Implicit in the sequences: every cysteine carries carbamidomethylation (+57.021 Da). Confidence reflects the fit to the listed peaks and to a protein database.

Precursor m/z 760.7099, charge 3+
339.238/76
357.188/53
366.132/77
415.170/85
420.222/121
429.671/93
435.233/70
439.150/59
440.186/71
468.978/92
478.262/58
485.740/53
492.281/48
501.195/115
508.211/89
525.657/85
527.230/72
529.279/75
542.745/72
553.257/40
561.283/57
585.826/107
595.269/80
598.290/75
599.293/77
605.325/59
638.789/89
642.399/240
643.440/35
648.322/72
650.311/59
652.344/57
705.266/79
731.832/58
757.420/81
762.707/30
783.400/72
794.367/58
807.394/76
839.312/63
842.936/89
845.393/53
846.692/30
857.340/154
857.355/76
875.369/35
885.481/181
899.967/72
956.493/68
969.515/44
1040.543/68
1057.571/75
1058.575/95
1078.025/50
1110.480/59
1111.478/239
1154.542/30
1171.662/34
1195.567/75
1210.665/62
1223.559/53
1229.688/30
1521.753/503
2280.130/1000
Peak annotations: 642.399 [y(5)], 757.420 [y(6)], 885.481 [y(7)], 1057.571 [y(9)], 529.279 [y(9)^2], 585.826 [y(10)^2], 842.936 [y(15)^2], 899.967 [y(16)^2], 956.493 [y(17)^2], 857.340 [b(7)], 527.230 [b(9)^2], 1110.480 [b(10)], 1223.559 [b(11)], 969.515 [y(8)-NH3], 1040.543 [y(9)-NH3], 1210.665 [y(11)-NH3], 605.325 [y(11)-H2O^2], 783.400 [y(14)-H2O^2], 839.312 [b(7)-H2O], 638.789 [b(12)-H2O^2], 1195.567 [a(11)], 2280.130 [parent], 1058.575 [y(9) M+1]
Hits: {"ACHLNTCPVGIATQDPELRK": "secure"}
Modified residues: only the fixed ones
Formula: C95H158N30O31S2
Monoisotopic mass: 2279.1151 Da
Intensity explained: 48%
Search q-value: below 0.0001
Order taken from the database: A1-H3, T6-C7, P8-V9, A12-T13, P16-K20

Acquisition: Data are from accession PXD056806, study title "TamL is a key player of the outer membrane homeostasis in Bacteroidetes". Sample: Flavobacterium johnsoniae. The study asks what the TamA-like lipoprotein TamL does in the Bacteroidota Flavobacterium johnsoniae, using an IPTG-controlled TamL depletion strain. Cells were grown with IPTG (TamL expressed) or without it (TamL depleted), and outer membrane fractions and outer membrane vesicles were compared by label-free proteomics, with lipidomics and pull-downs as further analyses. Sample conditions: medium: CYE medium. The enzyme used for digestion was trypsin. Data acquired on timsTOF Pro.